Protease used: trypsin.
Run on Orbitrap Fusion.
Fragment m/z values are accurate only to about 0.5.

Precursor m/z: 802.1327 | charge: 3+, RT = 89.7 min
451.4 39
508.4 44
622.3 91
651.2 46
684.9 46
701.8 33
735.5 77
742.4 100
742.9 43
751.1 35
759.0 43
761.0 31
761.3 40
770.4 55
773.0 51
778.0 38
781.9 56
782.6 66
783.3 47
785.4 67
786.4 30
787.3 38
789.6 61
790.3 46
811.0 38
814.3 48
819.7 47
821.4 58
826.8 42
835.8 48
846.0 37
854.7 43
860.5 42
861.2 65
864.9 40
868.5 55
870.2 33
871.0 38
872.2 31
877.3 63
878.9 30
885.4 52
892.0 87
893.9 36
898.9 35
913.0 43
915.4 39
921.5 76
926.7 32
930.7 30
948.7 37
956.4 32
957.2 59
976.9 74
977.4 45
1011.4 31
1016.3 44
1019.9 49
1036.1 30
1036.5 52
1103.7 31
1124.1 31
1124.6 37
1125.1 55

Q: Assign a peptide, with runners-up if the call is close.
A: [+304.2071]-VVSVLTVTHQDWLNGK[+304.2071] 99%

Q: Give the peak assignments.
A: {"451.4": "y(1)", "508.4": "y(2)", "622.3": "y(3)", "651.2": "y(8)(2+)", "684.9": "b(10)(2+)", "701.8": "y(9)(2+)", "735.5": "y(4)", "742.4": "b(11)(2+)", "835.8": "b(12)(2+)", "892.0": "b(13)(2+)", "921.5": "y(5)", "1036.5": "y(6)", "1103.7": "b(8)"}